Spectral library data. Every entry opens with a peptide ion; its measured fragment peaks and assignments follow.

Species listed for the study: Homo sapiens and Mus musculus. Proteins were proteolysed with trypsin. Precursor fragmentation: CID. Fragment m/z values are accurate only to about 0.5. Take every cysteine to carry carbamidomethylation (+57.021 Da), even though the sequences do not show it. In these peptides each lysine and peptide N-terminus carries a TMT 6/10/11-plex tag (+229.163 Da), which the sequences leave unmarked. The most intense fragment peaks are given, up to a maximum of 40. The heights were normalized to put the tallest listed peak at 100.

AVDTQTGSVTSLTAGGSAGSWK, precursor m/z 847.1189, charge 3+
(376.4 48)[y1] (545.0 10)[b9++] (562.4 46)[y2]
(563.4 16)[y2 isotope] (630.0 14)[b11-H2O++] (649.4 21)[y3]
(650.5 13) (686.5 32)[b12-H2O++] (706.4 88)[y4]
(707.5 13)[y4 isotope] (728.0 12) (737.0 23)[b13-H2O++]
(745.8 21)[b13++] (746.4 24) (772.5 100)[b14-H2O++]
(773.6 10) (777.5 27)[y5] (801.2 11)[b15-H2O++]
(810.3 46)[b15++] (829.3 16) (830.0 18)
(835.3 36) (864.5 18)[y6] (873.3 19)[b17-H2O++]
(881.9 10)[b17++] (908.5 39)[b18-H2O++] (909.1 38)
(921.5 13)[y7] (937.4 17) (946.2 41)[b19++]
(960.5 13)[y8-H2O] (978.4 30)[y8] (979.7 14)
(989.6 44)[b8 or b20++] (990.4 15) (1049.7 9)[y9]
(1073.9 57)[b21-H2O++] (1088.5 17)[b9] (1132.7 9)[y10-H2O]
(1389.8 16)[b12]
Reliability: 99%